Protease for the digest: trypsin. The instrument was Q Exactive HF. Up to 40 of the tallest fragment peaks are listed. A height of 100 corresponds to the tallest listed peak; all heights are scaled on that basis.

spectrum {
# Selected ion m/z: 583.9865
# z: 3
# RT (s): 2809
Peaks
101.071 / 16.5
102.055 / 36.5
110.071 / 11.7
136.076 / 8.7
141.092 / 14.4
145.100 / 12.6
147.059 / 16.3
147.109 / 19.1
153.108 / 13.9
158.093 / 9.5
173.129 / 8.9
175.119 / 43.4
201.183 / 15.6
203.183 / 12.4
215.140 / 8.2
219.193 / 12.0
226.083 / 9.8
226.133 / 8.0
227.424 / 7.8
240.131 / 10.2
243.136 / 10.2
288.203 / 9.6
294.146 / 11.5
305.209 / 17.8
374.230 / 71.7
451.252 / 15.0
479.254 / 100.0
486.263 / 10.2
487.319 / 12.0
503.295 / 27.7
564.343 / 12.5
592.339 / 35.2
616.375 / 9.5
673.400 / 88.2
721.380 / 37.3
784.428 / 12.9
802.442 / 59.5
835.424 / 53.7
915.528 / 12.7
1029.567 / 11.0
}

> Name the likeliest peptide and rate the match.
[iTRAQ8plex]-C[Propionamide]IENLEGLQSLR [good, 90%]

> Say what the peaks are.
101.07 immonium Q; 102.06 immonium E; 158.09 y1-NH3; 175.12 y1; 215.14 int(IE-CO); 243.14 int(IE); 288.20 y2; 479.25 b1; 486.26 y4-NH3; 503.30 y4; 564.34 a2; 592.34 b2; 616.38 y5; 673.40 y6; 721.38 b3; 784.43 y7-H2O; 802.44 y7; 835.42 b4; 915.53 y8; 1029.57 y9

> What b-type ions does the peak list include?
b1, b2, b3 and b4.

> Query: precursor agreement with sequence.
m/z (calc) = 583.9872; error = -1.2 ppm.

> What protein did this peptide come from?
Protein phosphatase 1 regulatory subunit 7 (PPP1R7, A0A8C2NH13), residues 145 to 156.

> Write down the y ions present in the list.
y1, y2, y4, y5, y6, y7, y8 and y9.